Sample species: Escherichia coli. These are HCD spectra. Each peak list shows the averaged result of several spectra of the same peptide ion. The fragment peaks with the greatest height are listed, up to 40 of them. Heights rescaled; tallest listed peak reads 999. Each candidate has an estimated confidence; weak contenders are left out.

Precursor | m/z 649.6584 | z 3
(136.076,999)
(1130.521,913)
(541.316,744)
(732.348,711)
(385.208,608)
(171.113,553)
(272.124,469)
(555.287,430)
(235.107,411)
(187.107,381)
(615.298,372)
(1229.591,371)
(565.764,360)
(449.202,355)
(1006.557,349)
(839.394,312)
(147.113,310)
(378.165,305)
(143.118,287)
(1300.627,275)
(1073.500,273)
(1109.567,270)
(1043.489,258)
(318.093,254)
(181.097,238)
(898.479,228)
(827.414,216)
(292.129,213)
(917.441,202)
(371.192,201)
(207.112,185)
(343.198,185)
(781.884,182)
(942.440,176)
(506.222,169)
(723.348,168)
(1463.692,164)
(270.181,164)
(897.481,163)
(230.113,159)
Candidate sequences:
1. LGVDVYAVSTDTHFTH(+57.02)K (prob. 75%)
2. LGVDVYAVSTDTH(+57.02)FTHK (prob. 20%)
Positional isomers that this scan does not fully resolve.
Protein's organism: Escherichia coli
Peak assignments (best match): 147.113 -> y1 +K, 827.414 -> y6, 942.440 -> y7 +D, 1043.489 -> y8 +T, 1130.521 -> y9 +S, 565.764 -> y9(2+), 1229.591 -> y10 +V, 615.298 -> y10(2+), 1300.627 -> y11 +A, 1463.692 -> y12 +Y, 732.348 -> y12(2+), 781.884 -> y13(2+) +V, 839.394 -> y14(2+) +D, 917.441 -> y16(2+) +GV, 171.113 -> b2 +LG, 270.181 -> b3 +V, 385.208 -> b4 +D, 723.348 -> y12-H2O(2+), 143.118 -> a2, 187.107 -> internal VS, 207.112 -> internal YA-CO, 235.107 -> internal YA, 272.124 -> internal GVD, 371.192 -> internal GVDV, 378.165 -> internal DVY, 449.202 -> internal DVYA, 136.076 -> imm Y